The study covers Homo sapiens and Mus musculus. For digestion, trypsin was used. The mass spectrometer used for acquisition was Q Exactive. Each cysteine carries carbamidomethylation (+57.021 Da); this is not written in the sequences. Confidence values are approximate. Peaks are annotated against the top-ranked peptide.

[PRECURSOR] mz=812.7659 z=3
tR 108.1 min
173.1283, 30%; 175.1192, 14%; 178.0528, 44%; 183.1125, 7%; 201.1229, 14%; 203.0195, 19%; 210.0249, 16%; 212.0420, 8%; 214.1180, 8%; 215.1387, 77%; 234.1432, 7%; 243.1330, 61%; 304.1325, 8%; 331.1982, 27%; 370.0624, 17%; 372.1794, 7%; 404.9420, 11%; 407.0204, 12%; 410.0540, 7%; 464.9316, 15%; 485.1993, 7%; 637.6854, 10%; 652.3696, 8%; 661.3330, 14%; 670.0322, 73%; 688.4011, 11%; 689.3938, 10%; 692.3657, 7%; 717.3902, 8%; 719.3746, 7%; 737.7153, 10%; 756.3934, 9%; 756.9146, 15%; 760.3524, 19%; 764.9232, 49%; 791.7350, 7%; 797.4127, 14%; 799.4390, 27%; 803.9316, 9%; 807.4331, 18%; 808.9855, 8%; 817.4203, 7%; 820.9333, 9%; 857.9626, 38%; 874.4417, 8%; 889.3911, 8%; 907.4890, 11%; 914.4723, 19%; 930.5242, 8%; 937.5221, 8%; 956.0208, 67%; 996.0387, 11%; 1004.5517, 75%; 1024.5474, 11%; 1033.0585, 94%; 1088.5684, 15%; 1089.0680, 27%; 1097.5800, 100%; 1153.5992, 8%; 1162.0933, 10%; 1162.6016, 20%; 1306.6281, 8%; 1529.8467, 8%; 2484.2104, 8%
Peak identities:
| m/z | ion |
|---|---|
| 175.1192 | y1+ +R |
| 799.4390 | y6+ |
| 914.4723 | y7+ +D |
| 756.9146 | y12++ |
| 807.4331 | y13++ +T |
| 857.9626 | y14++ +T |
| 907.4890 | y15++ +V |
| 956.0208 | y16++ +P |
| 1004.5517 | y17++ +P |
| 1033.0585 | y18++ +G |
| 1097.5800 | y19++ +E |
| 1162.0933 | y20++ +E |
| 243.1330 | b2+ +LE |
| 372.1794 | b3+ +E |
| 996.0387 | y17-NH3++ |
| 1024.5474 | y18-NH3++ |
| 1088.5684 | y19-H2O++ |
| 1089.0680 | y19-NH3++ |
| 1153.5992 | y20-NH3++ |
| 215.1387 | a2+ |
| 173.1283 | internal VT-CO |
| 183.1125 | internal VT-H2O |
| 201.1229 | internal VT |
| 1162.6016 | y20++ M+1 |
Top hit: LEEGPPVTTVLTREDGLKYYR
How sure: near certain, 99%
Molecular formula: C109H174N28O35
Calculated mass: 2435.2696 Da
Precursor error: +2.6 ppm
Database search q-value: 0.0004
Neutral mass: 2435.276 Da